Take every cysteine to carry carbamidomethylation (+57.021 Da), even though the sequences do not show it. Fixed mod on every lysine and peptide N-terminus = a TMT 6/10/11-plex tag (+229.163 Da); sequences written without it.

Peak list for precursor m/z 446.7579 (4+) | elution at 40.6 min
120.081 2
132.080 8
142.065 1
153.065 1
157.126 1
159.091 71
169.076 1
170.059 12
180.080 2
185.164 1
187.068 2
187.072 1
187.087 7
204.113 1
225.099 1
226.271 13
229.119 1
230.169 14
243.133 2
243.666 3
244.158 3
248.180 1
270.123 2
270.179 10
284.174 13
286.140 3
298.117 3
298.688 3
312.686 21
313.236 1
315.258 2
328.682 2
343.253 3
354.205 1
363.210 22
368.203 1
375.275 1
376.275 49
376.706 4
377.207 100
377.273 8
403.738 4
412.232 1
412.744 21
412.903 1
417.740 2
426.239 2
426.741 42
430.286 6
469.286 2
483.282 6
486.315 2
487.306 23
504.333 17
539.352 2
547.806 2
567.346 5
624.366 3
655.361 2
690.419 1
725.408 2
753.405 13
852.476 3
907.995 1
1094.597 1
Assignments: 376.275 y1 | 504.333 y2 | 343.253 b1 | 430.286 b2 | 567.346 b3 | 284.174 b3^2 | 624.366 b4 | 312.686 b4^2 | 753.405 b5 | 377.207 b5^2 | 852.476 b6 | 426.741 b6^2 | 483.282 b7^2 | 1094.597 b8 | 547.806 b8^2 | 487.306 y2-NH3 | 244.158 y2-NH3^2 | 368.203 b5-H2O^2 | 417.740 b6-H2O^2 | 315.258 a1 | 539.352 a3 | 725.408 a5 | 187.072 GE internal | 225.099 SH internal | 229.119 EV internal | 243.133 LE internal | 286.140 GEV internal | 159.091 imm(W) | 230.169 whole tag
Best hit: ISHGEVLEWQK (0.99)
Elemental formula: C76[13C]8H132N18[15N]2O22
Matched intensity: 73%
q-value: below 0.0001
From protein: Serrate RNA effector molecule homolog (SRRT, Q9BXP5)
Location: 654-664
Order not shown by the fragments: none

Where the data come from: The sample analysed here came from Homo sapiens. Conditions of this sample: strain: SaOS-2; material: osteosarcoma cells; tmt mix: MST4 overexpression and empty vector control, three replicates each. Digestion of the proteins employed trypsin. MS instrument: Orbitrap Fusion | fragmentation: HCD.